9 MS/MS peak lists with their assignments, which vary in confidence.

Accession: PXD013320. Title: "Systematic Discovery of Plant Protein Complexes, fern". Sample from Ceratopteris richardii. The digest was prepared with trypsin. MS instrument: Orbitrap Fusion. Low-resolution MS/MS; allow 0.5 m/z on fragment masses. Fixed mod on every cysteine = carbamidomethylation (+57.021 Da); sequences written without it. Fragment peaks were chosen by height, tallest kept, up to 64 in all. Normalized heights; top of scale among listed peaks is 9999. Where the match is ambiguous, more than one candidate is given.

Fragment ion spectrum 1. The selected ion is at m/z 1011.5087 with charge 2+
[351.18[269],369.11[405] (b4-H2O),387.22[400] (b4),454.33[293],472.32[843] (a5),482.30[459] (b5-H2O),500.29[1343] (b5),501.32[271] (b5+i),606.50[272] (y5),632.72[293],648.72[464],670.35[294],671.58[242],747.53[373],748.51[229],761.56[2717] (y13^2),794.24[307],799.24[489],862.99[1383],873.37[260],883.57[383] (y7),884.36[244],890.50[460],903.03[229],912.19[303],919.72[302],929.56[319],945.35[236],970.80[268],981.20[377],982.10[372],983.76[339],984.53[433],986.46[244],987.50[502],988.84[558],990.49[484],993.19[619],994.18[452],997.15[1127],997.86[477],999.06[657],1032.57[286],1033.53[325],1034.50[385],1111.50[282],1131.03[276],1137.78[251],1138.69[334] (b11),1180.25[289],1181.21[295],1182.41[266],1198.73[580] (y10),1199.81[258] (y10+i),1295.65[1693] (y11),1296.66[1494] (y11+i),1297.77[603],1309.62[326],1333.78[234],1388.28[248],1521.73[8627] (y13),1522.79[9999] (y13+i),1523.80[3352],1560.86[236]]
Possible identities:
  ELSGIPEPAMINYVSWSK as its M+1 isotope	uncertain, 55%
  ELSGIPEPAMIN[Deamidated]YVSWSK	outside chance, 5%
A deamidated peptide is hard to tell from a heavier isotope of the unmodified one.

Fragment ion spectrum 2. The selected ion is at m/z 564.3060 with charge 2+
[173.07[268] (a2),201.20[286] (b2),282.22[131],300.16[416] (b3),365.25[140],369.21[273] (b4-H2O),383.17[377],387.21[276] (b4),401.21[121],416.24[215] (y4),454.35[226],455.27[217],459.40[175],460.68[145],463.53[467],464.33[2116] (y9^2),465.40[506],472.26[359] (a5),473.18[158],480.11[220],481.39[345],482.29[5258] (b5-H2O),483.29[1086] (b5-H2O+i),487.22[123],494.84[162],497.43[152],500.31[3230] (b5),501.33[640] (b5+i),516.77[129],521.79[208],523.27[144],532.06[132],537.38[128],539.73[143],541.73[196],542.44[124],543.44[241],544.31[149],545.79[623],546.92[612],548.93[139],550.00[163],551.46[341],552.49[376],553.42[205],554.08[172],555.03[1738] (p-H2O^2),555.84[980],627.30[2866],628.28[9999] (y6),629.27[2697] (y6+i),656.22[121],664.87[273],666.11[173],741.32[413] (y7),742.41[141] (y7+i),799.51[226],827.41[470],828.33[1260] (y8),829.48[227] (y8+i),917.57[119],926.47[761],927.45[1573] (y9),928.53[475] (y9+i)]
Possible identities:
  TVVSIPN[Deamidated]GPSR	probable, 95%

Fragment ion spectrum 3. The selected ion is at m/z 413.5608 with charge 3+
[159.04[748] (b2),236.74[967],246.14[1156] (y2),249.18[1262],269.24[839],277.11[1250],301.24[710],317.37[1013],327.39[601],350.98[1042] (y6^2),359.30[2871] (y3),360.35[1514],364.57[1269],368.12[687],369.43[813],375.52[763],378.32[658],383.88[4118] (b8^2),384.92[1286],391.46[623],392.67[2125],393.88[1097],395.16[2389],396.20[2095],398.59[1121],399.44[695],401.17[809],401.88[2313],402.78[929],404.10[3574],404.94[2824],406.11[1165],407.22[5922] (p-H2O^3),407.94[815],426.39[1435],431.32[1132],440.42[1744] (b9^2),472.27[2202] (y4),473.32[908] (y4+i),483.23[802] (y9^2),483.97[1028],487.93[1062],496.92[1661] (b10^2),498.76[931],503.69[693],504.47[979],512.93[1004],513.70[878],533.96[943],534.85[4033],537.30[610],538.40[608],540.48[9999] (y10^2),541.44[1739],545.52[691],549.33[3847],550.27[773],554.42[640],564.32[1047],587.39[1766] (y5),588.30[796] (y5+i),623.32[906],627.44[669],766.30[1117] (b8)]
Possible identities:
  GTNGHALDILAR as its M+1 isotope	secure, 99%

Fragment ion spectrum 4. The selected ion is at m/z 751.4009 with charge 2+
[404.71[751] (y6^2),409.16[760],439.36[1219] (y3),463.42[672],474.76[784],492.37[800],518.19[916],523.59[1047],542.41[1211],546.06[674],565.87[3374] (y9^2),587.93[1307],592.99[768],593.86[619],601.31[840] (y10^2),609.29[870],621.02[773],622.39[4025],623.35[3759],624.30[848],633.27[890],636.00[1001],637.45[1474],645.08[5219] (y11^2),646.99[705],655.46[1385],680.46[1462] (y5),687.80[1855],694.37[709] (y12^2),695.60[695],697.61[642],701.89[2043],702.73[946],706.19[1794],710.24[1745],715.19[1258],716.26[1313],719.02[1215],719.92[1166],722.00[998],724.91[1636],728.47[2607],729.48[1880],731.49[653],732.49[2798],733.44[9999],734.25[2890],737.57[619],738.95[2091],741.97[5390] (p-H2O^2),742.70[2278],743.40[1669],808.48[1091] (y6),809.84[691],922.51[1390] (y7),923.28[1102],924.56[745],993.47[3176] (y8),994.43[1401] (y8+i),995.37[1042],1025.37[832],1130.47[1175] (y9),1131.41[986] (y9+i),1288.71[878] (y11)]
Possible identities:
  LVSAHANQQIYTR as its M+1 isotope	secure, 99%

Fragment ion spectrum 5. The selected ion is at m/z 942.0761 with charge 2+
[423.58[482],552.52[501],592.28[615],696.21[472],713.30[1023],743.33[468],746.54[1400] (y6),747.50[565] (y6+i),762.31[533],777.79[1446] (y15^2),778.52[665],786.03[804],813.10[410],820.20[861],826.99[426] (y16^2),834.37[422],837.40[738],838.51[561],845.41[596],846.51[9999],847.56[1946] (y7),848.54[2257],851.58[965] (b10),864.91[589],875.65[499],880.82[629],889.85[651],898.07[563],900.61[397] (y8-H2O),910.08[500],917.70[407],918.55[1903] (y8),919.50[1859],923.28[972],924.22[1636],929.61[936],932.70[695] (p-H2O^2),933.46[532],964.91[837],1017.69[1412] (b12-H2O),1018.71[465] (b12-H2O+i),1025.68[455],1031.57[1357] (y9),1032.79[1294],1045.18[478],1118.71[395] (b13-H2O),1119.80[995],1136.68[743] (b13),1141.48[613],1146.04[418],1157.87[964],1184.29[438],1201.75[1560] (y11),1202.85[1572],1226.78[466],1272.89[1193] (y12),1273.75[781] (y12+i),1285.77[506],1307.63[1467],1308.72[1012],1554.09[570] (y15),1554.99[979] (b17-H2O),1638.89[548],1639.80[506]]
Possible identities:
  AASVPALAGLIATPLILYK as its M+1 isotope	secure, 99%

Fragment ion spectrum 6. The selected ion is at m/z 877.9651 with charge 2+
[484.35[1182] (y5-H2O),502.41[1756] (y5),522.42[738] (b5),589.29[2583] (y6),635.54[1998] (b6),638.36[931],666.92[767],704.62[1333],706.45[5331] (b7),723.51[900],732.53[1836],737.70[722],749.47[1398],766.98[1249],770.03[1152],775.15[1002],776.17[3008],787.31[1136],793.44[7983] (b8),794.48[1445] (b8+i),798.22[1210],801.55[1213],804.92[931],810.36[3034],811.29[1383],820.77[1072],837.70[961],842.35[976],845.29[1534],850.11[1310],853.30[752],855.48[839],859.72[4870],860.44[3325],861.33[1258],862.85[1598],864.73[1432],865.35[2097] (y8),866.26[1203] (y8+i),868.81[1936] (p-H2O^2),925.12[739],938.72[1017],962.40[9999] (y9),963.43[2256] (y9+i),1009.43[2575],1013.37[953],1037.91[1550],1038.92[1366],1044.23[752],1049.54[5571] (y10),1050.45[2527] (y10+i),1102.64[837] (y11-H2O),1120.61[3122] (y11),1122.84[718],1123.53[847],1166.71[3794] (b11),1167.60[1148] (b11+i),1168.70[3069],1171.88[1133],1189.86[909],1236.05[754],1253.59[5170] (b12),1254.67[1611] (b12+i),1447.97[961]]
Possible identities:
  PPVDLIASPEFSPLSSV	probable, 90%

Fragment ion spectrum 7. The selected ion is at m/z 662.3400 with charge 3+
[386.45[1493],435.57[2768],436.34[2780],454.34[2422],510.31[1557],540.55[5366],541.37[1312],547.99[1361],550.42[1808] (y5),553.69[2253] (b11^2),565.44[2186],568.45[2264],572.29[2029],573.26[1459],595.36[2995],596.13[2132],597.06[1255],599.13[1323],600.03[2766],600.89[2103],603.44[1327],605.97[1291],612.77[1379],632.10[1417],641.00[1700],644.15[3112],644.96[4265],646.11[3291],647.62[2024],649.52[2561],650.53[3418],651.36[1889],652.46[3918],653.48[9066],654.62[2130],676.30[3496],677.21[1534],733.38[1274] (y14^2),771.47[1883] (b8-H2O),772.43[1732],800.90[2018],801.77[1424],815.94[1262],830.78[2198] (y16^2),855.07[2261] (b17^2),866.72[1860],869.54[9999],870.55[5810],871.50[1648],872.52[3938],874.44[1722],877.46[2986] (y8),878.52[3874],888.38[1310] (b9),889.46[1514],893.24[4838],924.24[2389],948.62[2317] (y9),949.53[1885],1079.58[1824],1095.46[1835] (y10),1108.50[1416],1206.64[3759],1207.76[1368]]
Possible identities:
  HDAPPGLTVFAPDDGAFKK as its M+2 isotope	favoured, 65%

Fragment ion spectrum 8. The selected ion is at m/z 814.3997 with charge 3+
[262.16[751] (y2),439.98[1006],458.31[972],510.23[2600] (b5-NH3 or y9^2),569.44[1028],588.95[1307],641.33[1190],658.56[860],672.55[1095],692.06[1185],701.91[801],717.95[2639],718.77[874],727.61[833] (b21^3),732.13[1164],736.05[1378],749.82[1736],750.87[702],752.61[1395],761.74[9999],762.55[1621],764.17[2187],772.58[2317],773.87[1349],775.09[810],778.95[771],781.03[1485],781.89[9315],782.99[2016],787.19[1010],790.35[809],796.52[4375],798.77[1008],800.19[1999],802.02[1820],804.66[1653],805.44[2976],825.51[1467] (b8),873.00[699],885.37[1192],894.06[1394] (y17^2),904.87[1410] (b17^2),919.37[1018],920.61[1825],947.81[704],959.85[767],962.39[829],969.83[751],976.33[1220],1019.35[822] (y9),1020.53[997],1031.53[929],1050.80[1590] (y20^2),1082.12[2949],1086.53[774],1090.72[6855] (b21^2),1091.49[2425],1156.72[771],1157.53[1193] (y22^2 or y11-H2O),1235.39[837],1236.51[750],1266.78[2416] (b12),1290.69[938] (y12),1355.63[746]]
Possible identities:
  KNVANQGLPTQN[Deamidated]GVTHFEAGDSR	favoured, 75%

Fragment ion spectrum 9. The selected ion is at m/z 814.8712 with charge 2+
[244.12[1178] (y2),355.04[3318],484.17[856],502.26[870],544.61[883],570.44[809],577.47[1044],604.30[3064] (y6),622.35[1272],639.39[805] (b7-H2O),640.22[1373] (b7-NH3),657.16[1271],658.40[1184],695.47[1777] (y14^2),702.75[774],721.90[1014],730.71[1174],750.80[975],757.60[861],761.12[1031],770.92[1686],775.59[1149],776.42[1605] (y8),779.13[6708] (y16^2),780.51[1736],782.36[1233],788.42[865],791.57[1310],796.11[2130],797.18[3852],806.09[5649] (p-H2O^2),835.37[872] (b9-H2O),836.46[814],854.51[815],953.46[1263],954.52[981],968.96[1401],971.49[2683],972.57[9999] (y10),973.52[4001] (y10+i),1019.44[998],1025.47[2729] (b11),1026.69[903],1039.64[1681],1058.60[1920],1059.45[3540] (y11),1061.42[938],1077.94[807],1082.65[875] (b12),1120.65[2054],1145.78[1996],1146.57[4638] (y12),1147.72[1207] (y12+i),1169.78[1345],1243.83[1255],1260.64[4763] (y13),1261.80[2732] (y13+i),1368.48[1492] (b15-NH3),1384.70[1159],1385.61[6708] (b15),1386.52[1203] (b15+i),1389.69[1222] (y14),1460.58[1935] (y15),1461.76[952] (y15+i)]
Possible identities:
  APAENSSPVGN[Deamidated]GSSEPK	probable, 95%